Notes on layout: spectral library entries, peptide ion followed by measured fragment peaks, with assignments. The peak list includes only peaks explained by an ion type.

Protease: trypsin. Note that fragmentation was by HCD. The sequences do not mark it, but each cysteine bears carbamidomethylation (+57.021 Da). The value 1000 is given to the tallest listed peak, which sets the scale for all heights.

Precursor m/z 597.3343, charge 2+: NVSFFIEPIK
186.124,1000 [a2]
980.545,455 [y8]
357.250,447 [y3]
214.119,259 [b2]
147.113,226 [y1]
746.443,135 [y6]
283.142,129 [b3-H2O]
129.103,111 [y1-H2O]
382.174,107 [int. SFF]
893.519,106 [y7]
130.087,95 [y1-NH3]
468.282,81 [y4-H2O]
486.293,80 [y4]
599.383,69 [y5]
495.260,50 [int. SFFI]
Certainty: 99%

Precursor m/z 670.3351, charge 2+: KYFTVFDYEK
1048.500,1000 [y8]
147.113,895 [y1]
901.438,733 [b7]
1211.567,629 [y9]
701.312,501 [y5]
439.225,489 [y3]
800.383,295 [y6]
554.247,288 [y4]
292.167,215 [b2]
258.145,209 [y2-H2O]
276.157,184 [y2]
Certainty: 99%

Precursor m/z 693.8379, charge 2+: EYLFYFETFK
265.118,1000 [a2]
147.113,738 [y1]
834.406,725 [y6]
981.472,713 [y7]
293.114,657 [b2]
671.342,632 [y5]
388.188,350 [b3-H2O]
395.230,339 [y3]
294.183,311 [y2]
1094.557,295 [y8]
524.276,193 [y4]
275.104,188 [b2-H2O]
378.166,157 [int. FET]
506.268,108 [y4-H2O]
Certainty: 99%

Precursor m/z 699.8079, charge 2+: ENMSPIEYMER
937.446,1000 [y7]
244.093,857 [b2]
1024.483,387 [y8]
1006.474,266 [y8-H2O]
226.083,248 [b2-H2O]
175.119,228 [y1]
727.310,223 [y5]
598.263,178 [y4]
1155.521,178 [y9]
840.398,151 [y6]
469.227,116 [y7(2+)]
763.337,115 [int. PIEYME]
216.101,101 [a2]
357.124,88 [b3-H2O]
Certainty: 99%